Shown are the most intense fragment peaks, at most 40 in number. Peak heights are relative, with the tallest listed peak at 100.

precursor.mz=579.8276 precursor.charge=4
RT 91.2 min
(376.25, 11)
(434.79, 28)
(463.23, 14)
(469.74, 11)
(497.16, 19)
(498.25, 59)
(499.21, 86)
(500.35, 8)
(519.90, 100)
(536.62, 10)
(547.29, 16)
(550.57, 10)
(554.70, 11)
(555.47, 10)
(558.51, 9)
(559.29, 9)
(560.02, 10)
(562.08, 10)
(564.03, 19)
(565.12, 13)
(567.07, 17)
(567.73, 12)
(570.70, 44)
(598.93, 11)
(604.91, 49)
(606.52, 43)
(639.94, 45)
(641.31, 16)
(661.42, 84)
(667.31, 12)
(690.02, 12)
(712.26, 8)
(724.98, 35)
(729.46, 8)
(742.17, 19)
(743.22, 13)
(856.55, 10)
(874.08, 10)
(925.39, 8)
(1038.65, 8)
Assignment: [TMT6plex]-LPGEGNAGLLGLGPEAAAPGK[Acetyl]R [confident, 99%]
Elemental formula: C99[13C]4H171N28[15N]O31; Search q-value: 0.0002; Protein match: Bromodomain-containing protein 2 (BRD2, P25440); Position in protein: 11-32; Taxon: Homo sapiens; Measured neutral mass: 2315.281 Da
Fragment assignments: y4 = 499.21; y6 = 641.31; y7 = 712.26; y9^2 = 469.74; y10^2 = 498.25; y11^2 = 554.70; y13^2 = 639.94; y15^2 = 724.98; b3 = 497.16; b8 = 925.39; b9 = 1038.65; b9^2 = 519.90; b11^2 = 604.91; b12^2 = 661.42; b13^2 = 690.02; b17^2 = 874.08; b14-H2O^2 = 729.46; y4 iso1 = 500.35

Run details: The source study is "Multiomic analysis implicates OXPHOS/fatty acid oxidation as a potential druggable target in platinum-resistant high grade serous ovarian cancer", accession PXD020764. Origin (species): Homo sapiens. Recorded for this sample: material: cells; health: high grade serous ovarian cancer; extract: acetyl-lysine peptide enrichment (acetylome); multiplexed conditions: cell line pairs (platinum-sensitive and resistant), carboplatin 8 h, 24 h or vehicle, plus bridge channel. For digestion, trypsin was used. MS/MS on Orbitrap Fusion, fragmentation by CID. MS2 resolution: low (0.5 m/z tolerance).